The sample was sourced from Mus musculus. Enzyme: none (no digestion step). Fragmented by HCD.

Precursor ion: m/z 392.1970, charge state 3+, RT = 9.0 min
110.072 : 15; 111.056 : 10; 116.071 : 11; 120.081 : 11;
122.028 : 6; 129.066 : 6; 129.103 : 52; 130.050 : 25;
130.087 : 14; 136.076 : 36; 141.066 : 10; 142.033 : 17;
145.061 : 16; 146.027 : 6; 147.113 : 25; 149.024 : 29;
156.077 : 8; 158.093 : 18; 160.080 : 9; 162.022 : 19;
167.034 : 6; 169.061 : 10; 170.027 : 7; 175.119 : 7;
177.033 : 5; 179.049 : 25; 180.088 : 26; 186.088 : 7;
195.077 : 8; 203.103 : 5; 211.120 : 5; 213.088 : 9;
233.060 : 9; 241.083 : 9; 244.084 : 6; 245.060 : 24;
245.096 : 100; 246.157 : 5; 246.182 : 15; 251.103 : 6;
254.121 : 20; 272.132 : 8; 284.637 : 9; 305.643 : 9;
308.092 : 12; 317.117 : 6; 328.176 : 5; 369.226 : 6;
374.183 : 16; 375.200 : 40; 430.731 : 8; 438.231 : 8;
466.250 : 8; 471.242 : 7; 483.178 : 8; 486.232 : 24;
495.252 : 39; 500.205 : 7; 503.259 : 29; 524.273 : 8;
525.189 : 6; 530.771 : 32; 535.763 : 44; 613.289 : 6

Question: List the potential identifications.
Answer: NANRCLQARE, high

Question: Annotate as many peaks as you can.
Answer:
130.05	y1-H2O
158.09	a2
169.06	b2-NH3
186.09	b2
375.20	y3
438.23	y7^2
486.23	y4-NH3
495.25	y8^2
503.26	y4
530.77	y9^2

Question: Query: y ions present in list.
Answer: y3, y4, y7, y8 and y9.

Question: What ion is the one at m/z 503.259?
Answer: At m/z 503.259: y4, corresponding to the last 4 residues (QARE), charge 1+.

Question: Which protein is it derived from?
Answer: Major urinary protein 11 (Mup11, P04938), residues 172 to 181 (shared; other genes: 13).